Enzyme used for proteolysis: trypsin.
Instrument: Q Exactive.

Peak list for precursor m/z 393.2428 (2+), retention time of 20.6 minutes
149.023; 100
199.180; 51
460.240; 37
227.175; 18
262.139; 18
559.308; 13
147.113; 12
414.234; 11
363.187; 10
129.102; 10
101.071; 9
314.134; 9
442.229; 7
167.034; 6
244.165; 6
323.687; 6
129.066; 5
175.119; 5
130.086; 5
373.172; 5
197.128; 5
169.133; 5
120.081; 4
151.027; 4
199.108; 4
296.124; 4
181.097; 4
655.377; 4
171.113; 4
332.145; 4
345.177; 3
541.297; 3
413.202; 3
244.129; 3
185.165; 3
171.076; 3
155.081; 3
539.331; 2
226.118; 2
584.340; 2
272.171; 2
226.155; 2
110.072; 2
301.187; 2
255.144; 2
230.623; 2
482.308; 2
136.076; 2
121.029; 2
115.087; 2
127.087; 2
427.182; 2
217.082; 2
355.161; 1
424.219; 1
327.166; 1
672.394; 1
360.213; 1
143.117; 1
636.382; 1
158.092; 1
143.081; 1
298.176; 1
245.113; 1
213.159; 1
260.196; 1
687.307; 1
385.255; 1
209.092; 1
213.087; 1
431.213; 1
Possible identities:
- LIVPTDK - almost certain
Error: +2.0 ppm | Explained intensity: 52% | Backbone bonds with an ion: 6 of 6 | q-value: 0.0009
What each peak is:
129.102	y1-H2O
130.086	y1-NH3
147.113	y1
169.133	internal VP-CO
171.113	internal PT-CO
181.097	internal PT-H2O
185.165	internal IV-CO
197.128	internal VP
199.108	internal PT
199.180	a2
213.159	internal IV
217.082	internal TD
227.175	b2
230.623	y4++
244.129	y2-H2O
245.113	y2-NH3
262.139	y2
296.124	internal PTD-H2O
298.176	internal VPT
314.134	internal PTD
345.177	y3-H2O
363.187	y3
413.202	internal VPTD
442.229	y4-H2O
460.240	y4
541.297	y5-H2O
559.308	y5
672.394	y6